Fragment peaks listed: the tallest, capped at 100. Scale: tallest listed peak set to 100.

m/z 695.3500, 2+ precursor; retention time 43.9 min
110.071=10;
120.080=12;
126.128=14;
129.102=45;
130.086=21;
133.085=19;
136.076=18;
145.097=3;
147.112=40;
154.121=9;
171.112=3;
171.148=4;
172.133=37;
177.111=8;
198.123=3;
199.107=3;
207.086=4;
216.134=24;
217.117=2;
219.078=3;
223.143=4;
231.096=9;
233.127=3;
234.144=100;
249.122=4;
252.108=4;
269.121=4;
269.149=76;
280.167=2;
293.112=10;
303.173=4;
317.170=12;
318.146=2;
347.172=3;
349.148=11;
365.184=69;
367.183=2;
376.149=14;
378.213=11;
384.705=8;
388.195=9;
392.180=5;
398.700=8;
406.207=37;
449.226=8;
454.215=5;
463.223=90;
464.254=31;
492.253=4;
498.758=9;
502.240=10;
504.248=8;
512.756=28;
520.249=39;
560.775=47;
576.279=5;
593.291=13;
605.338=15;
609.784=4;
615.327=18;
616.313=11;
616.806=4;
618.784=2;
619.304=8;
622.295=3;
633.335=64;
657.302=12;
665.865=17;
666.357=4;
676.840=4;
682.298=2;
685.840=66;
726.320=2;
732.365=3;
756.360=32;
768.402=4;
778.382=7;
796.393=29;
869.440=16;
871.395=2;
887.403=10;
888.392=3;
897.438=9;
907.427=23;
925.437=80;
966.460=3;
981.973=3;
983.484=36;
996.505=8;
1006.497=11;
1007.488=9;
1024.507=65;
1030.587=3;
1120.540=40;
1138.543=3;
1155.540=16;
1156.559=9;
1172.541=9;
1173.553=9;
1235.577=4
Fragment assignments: 234.144 (y2); 365.184 (y3); 560.775 (y9++); 129.102 (y1-H2O); 1120.540 (y9); 147.112 (y1); 983.484 (y8); 756.360 (y6); 464.254 (y4); 216.134 (y2-H2O); 130.086 (y1-NH3); 136.076 (Y immonium); 869.440 (y7); 593.291 (y5); 616.313 (b5-H2O); 110.071 (H immonium); 1007.488 (b8-H2O); 504.248 (b8-H2O++); 392.180 (int. YEV); 492.253 (y8++); 347.172 (y3-H2O); 966.460 (y8-NH3); 1138.543 (b9-H2O); 622.295 (b10++); 318.146 (int. VMS); 217.117 (y2-NH3)
Rank 1: [Acetyl]-LNHNLYEVMSK
Match probability: 90%
Elemental formula: C61H96N16O19S
Matched intensity: 35%
Bonds covered: 9 of 10
Source protein: Bridging integrator 2 (BIN2, Q9UBW5)
Protein positions: 227-237
Protein's organism: Homo sapiens

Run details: Organism(s): Homo sapiens. Protease used: trypsin. Tandem mass spectra were obtained by HCD.